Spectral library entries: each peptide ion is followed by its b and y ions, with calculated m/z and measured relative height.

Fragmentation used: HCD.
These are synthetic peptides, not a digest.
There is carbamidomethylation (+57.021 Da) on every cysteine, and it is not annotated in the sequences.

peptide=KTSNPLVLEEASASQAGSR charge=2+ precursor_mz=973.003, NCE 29
175.119 128 y1
230.150 67 b2
317.182 55 b3
319.172 105 y3
390.210 83 y4
431.225 239 b4
528.278 42 b5
605.300 138 y6
641.362 262 b6
676.337 155 y7
740.430 479 b7
757.894 51 y15++
763.369 292 y8
834.406 319 y9
853.514 203 b8
963.449 363 y10
982.557 83 b9
1092.492 563 y11
1111.599 62 b10
1182.636 57 b11
1205.576 999 y12
1304.644 325 y13
1417.728 71 y14
1514.781 268 y15

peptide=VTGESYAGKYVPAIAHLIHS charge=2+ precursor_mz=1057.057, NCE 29
201.123 35 b2
243.109 561 y2
356.193 270 y3
387.187 50 b4
469.277 145 y4
474.219 62 b5
606.336 195 y5
637.283 77 b6
677.373 249 y6
708.320 97 b7
738.920 48 y14++
754.393 66 b15++
765.341 78 b8
790.457 74 y7
820.451 60 y15++
822.923 543 b16++
861.494 35 y8
863.967 167 y16++
879.465 677 b17++
893.436 161 b9
936.007 550 b18++
956.999 217 y18++
958.547 999 y9
1004.536 568 b19++
1007.523 136 y19++
1155.568 585 b11
1220.679 352 y11
1323.658 50 b13
1348.774 93 y12
1405.795 299 y13
1436.742 87 b14
1476.832 163 y14
1507.779 200 b15
1639.896 52 y15
1644.838 52 b16
1757.922 79 b17
1871.006 116 b18

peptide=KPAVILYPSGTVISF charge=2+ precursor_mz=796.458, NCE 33
166.086 369 y1
226.155 38 b2
253.118 772 y2
297.192 31 b3
366.202 89 y3
393.250 21 b7++
396.261 183 b4
441.776 21 b8++
465.271 8 y4
485.292 36 b9++
509.345 215 b5
513.803 21 b10++
564.327 170 b11++
613.861 49 b12++
622.429 323 b6
713.919 10 b14++
785.492 999 b7
807.425 102 y8
882.545 20 b8
969.577 61 b9
970.488 26 y9
1026.598 94 b10
1127.646 393 b11
1226.714 460 b12
1339.798 107 b13